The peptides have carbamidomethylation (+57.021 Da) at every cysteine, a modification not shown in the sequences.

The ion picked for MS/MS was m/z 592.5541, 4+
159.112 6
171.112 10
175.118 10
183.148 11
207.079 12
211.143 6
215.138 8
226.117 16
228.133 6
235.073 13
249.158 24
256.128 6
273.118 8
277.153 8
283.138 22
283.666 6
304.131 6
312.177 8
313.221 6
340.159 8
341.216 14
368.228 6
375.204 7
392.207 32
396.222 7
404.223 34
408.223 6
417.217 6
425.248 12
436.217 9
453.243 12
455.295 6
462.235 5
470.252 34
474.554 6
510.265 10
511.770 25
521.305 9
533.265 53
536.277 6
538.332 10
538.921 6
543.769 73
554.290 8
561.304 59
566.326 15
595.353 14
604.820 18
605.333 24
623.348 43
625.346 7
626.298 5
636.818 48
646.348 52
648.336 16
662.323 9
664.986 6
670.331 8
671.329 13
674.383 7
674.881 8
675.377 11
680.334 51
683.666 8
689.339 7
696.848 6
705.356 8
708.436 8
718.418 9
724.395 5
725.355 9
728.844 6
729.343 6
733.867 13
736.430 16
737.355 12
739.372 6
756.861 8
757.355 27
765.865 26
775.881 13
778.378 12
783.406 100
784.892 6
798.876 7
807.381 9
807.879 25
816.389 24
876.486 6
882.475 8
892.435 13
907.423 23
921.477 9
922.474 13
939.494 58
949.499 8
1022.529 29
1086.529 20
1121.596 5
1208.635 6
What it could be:
1. LGIGPQGLTGNSSVM[Oxidation]GVHIESAAR, very strong, 99%
Modifications: oxidation on M15
Elemental formula: C99H167N31O34S
Monoisotopic mass: 2366.2012 Da
Precursor neutral mass: 2366.187 Da
Order not fixed by the main ion series: L1-G2, I3-G4, P5-Q6, S13-V14, S21-A23
Matched peaks:
m/z 175.118: y1
m/z 404.223: y4
m/z 533.265: y5
m/z 646.348: y6
m/z 783.406: y7
m/z 392.207: y7²⁺
m/z 882.475: y8
m/z 939.494: y9
m/z 470.252: y9²⁺
m/z 1086.529: y10
m/z 543.769: y10²⁺
m/z 636.818: y12²⁺
m/z 680.334: y13²⁺
m/z 737.355: y14²⁺
m/z 765.865: y15²⁺
m/z 816.389: y16²⁺
m/z 171.112: b2
m/z 341.216: b4
m/z 566.326: b6
m/z 623.348: b7
m/z 736.430: b8
m/z 921.477: y9-H2O
m/z 922.474: y9-NH3
m/z 1022.529: y10-CH4SO
m/z 511.770: y10-CH4SO²⁺
m/z 1121.596: y11-CH4SO
m/z 1208.635: y12-CH4SO
m/z 604.820: y12-CH4SO²⁺
m/z 648.336: y13-CH4SO²⁺
m/z 671.329: y13-H2O²⁺
m/z 705.356: y14-CH4SO²⁺
m/z 728.844: y14-NH3²⁺
m/z 733.867: y15-CH4SO²⁺
m/z 756.861: y15-H2O²⁺
m/z 757.355: y15-NH3²⁺
m/z 807.381: y16-H2O²⁺
m/z 807.879: y16-NH3²⁺
m/z 892.435: y18-H2O²⁺
m/z 605.333: b7-H2O
m/z 718.418: b8-H2O
m/z 876.486: b10-H2O
m/z 313.221: a4
m/z 538.332: a6
m/z 595.353: a7
m/z 708.436: a8
m/z 215.138: internal LT
m/z 226.117: internal PQ
m/z 228.133: internal GIG
m/z 273.118: internal TGN
m/z 283.138: internal GPQ
m/z 304.131: internal VM[Oxidation]G
m/z 340.159: internal GPQG
m/z 396.222: internal IGPQ
m/z 554.290: internal PQGLTG
m/z 729.343: y14-NH3²⁺ 13C

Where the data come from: For digestion, trypsin was used. The fragmentation method was HCD, and the measurements were made on Orbitrap Fusion Lumos.